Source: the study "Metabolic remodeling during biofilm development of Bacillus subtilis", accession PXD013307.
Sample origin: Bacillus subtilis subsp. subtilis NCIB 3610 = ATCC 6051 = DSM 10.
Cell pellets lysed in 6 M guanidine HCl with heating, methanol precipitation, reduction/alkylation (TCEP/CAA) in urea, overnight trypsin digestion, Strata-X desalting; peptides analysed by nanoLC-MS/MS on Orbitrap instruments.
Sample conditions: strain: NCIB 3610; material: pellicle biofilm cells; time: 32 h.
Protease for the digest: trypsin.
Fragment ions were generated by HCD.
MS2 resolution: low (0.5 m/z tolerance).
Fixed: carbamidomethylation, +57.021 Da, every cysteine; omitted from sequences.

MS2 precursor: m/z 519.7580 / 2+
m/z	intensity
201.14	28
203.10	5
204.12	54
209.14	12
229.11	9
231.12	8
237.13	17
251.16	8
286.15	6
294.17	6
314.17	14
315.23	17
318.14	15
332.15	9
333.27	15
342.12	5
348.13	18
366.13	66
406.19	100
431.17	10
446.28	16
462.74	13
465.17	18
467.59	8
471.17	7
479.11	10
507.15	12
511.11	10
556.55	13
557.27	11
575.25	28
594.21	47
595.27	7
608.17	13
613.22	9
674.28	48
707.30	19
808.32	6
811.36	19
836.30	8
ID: DDTLYINGK (prob. 0.99)
PTMs: none; Chemical formula: C45H71N11O17; Theoretical neutral mass: 1037.5029 Da; Matched intensity: 26%; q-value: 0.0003; Source protein: Signal peptidase I T (sipT, P71013); Residues: 107-115; Species: Bacillus subtilis; Precursor neutral mass: 1037.501 Da
What each peak is:
201.14	28	none
203.10	5	a2
204.12	54	y2
209.14	12	none
229.11	9	none
231.12	8	b2
237.13	17	none
251.16	8	none
286.15	6	none
294.17	6	none
314.17	14	none
315.23	17	none
318.14	15	y3
332.15	9	b3
333.27	15	none
342.12	5	none
348.13	18	none
366.13	66	none
406.19	100	none
431.17	10	y4
446.28	16	none
462.74	13	none
465.17	18	none
467.59	8	none
471.17	7	none
479.11	10	none
507.15	12	none
511.11	10	none
556.55	13	none
557.27	11	none
575.25	28	none
594.21	47	y5
595.27	7	y5 13C
608.17	13	b5
613.22	9	none
674.28	48	none
707.30	19	y6
808.32	6	y7
811.36	19	none
836.30	8	none